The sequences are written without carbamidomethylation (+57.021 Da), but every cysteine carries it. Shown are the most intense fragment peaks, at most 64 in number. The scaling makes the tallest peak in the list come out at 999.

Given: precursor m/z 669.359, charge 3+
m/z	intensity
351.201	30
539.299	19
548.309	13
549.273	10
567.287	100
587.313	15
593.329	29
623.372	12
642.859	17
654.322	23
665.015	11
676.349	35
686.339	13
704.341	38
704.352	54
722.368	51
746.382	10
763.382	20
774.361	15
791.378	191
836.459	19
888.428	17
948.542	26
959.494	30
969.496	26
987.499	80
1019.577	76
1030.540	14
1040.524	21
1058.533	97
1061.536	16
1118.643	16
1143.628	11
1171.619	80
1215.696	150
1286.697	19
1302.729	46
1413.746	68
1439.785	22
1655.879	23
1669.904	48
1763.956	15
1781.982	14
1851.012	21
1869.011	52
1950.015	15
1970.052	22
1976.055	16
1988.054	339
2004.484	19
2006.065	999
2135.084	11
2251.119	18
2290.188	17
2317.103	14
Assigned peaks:
y3	351.20
y5	593.33
y6	722.37
y8	948.54
y9	1019.58
y10	1118.64
y11	1215.70
y12	1302.73
y13	1439.79
y16	1781.98
y17	1869.01
b5	567.29
b6	704.35
b7	791.38
b8	888.43
b9	987.50
b10	1058.53
b11	1171.62
b12²⁺	642.86
b13	1413.75
b15	1655.88
y16-H2O	1763.96
y17-H2O	1851.01
b5-H2O	549.27
b6-H2O	686.34
b9-H2O	969.50
b10-H2O	1040.52
a6	676.35
a7	763.38
a10	1030.54
a11	1143.63
precursor	2006.07
internal-PVAIIE	623.37
Best candidate: HSTQIHSPVAIIELEFGK
Reliability: 99%
Modifications: none
Formula: C91H144N24O27
Cleavages seen: 12 of 17
Measured neutral mass: 2005.055 Da
Stretches of unproven order: T3-I5, L14-E15, F16-K18

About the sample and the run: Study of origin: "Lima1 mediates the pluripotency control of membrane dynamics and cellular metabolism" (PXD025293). The sample under study is from Mus musculus. Sample conditions: treatment: proximity-dependent biotinylation of Lima1 interactors; extract: anti-biotin antibody enrichment of biotinylated peptides. The protease here was trypsin. The instrument in this experiment was timsTOF Pro. The software merged each recognised isotope cluster into one peak at charge 1.